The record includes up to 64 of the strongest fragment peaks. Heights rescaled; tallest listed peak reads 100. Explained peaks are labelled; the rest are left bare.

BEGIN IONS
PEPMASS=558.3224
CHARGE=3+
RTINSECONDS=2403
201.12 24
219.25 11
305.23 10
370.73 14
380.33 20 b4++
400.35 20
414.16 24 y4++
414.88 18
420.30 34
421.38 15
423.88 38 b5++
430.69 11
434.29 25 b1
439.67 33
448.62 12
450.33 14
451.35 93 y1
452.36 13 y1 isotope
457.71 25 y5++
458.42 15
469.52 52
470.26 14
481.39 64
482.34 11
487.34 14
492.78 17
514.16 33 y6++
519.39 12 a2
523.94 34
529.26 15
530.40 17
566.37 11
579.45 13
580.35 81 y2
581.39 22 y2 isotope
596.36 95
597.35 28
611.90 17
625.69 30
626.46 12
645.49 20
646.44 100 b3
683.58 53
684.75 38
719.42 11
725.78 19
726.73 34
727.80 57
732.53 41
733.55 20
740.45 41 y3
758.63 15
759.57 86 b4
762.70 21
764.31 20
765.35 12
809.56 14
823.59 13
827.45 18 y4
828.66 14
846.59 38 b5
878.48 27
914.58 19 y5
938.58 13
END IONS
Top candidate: [+304.2054]-ELVLSSC[+57.0215]EK[+304.2054] - 90%
Modifications: an iTRAQ 8-plex tag on the N-terminus, carbamidomethylation on C7 and an iTRAQ 8-plex tag on K9; Molecular formula: C58[13C]14H125N17[15N]2O23S; Explained intensity: 38%; Neutral mass: 1671.945 Da

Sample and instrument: The sample analysed here came from Rattus rattus. Recorded for this sample: material: INS-1E insulinoma cells; strain: INS-1E. Digestion protease: trypsin. Instrument: LTQ Orbitrap Velos (fragmentation by CID). The fragment scans are low resolution (about ±0.5 m/z).